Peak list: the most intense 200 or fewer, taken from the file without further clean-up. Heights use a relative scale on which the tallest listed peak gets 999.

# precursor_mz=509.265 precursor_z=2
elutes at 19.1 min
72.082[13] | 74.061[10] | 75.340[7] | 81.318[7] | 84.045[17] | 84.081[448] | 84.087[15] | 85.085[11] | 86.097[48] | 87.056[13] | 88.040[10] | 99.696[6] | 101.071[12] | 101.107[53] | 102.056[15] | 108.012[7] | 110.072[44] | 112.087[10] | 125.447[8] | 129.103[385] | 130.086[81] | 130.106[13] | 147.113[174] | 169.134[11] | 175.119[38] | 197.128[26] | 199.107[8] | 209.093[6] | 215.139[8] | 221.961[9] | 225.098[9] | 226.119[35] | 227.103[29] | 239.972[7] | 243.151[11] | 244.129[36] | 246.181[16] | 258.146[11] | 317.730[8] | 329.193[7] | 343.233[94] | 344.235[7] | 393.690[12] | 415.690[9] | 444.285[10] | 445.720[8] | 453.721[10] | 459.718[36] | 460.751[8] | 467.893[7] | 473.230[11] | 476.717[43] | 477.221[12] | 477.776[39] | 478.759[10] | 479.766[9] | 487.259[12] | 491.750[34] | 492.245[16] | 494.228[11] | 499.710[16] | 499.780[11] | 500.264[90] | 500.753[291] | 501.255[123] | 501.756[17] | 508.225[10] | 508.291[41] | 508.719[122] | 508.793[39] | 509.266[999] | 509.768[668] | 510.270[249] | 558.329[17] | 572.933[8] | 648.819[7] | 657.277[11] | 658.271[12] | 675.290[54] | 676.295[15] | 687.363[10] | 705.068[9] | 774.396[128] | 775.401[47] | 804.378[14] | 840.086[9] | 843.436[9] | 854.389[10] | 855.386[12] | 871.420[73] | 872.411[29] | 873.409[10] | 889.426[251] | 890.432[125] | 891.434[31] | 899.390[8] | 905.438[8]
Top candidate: KDSENTPVK
Confidence: 99%
Modifications: none
Matched intensity: 84%
Bonds covered: 8 of 8
Protein's organism: Homo sapiens
Fragment annotation: [(72.082, "V immonium"), (74.061, "T immonium"), (84.045, "E-H2O immonium"), (84.081, "K-NH3 immonium"), (85.085, "K-NH3 immonium M+1"), (87.056, "N immonium"), (88.040, "D immonium"), (101.107, "a1"), (102.056, "E immonium"), (129.103, "y1-H2O"), (130.086, "y1-NH3"), (130.106, "y1-H2O M+1"), (147.113, "y1"), (169.134, "PV-CO internal"), (197.128, "PV internal"), (199.107, "TP internal"), (226.119, "b2-H2O"), (227.103, "b2-NH3"), (244.129, "b2"), (246.181, "y2"), (343.233, "y3"), (344.235, "y3 M+1"), (444.285, "y4"), (500.264, "parent-H2O^2"), (500.753, "parent-NH3^2"), (501.255, "parent-NH3^2 M+1"), (501.756, "parent-NH3^2 M+2"), (509.266, "parent^2"), (509.768, "parent^2 M+1"), (510.270, "parent^2 M+2"), (558.329, "y5"), (657.277, "b6-H2O"), (658.271, "b6-NH3"), (675.290, "b6"), (676.295, "b6 M+1"), (687.363, "y6"), (774.396, "y7"), (775.401, "y7 M+1"), (854.389, "b8-NH3"), (871.420, "b8"), (872.411, "y8-NH3"), (873.409, "y8-NH3 M+1"), (889.426, "y8"), (890.432, "y8 M+1"), (891.434, "y8 M+2")]

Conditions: Taxonomy: Homo sapiens. The sample: material: glioblastoma cell line cells. The spectra were recorded with HCD fragmentation.